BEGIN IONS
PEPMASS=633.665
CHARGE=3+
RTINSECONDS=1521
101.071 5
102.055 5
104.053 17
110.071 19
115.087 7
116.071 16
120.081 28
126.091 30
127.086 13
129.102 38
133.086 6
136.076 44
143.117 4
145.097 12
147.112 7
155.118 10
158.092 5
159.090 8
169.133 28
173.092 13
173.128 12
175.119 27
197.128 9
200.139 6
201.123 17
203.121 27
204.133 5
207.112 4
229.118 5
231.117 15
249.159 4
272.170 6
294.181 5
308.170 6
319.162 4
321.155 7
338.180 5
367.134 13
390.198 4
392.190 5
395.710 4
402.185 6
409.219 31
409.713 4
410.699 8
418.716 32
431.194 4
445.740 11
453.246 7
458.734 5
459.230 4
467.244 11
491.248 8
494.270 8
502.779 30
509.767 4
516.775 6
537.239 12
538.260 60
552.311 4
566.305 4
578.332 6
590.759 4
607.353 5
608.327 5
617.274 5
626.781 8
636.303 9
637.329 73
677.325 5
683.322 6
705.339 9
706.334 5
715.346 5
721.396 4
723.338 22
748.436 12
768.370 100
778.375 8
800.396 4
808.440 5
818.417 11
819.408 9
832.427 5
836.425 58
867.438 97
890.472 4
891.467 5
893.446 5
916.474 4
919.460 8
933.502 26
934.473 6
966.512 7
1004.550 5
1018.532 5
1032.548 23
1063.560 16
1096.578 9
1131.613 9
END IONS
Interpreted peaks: 768.370 (y6), 867.438 (y7), 637.329 (y5), 538.260 (y4), 836.425 (b7), 136.076 (Y immonium), 418.716 (b7++), 409.219 (y3), 126.091 (K(ac)-NH3 immonium), 169.133 (int. PV-CO), 203.121 (int. VM-CO), 175.119 (y1), 1032.548 (b9), 110.071 (H immonium), 201.123 (b2), 104.053 (M immonium), 1063.560 (y9), 231.117 (int. VM), 367.134 (int. HND), 537.239 (int. K[+42.0106]HND), 173.128 (a2), 467.244 (b8++), 818.417 (b7-H2O), 197.128 (int. PV), 819.408 (b7-NH3), 1131.613 (b10), 494.270 (int. SVK[+42.0106]H), 321.155 (y2-NH3), 966.512 (y8), 516.775 (b9++), 308.170 (int. K[+42.0106]H), 338.180 (y2), 102.055 (E immonium), 607.353 (b5), 229.118 (int. VE), 392.190 (y3-NH3), 158.092 (y1-NH3), 893.446 (y15++), 706.334 (y12-H2O++), 715.346 (y12++), 458.734 (b8-NH3++), 1004.550 (a9), 721.396 (b6), 566.305 (b10++), 409.713 (b7-H2O++), 143.117 (K(ac) immonium), 431.194 (int. MVEA), 800.396 (y13++), 459.230 (int. VMVE)
Best hit: ISVK[+42.0106]HNDPVVMVEAYR, probability 99%
Chemical formula: C84H135N23O25S | Calculated monoisotopic mass: 1897.9720 Da | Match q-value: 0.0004

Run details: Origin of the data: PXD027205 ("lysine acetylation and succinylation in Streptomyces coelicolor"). Species: Streptomyces coelicolor. Experimental condition: strain: M145; material: mycelium cells; medium: TSB with 50 mM glucose; time: log phase, 2 days. Protein digestion was performed with trypsin. Acquisition: HCD on Q Exactive HF-X.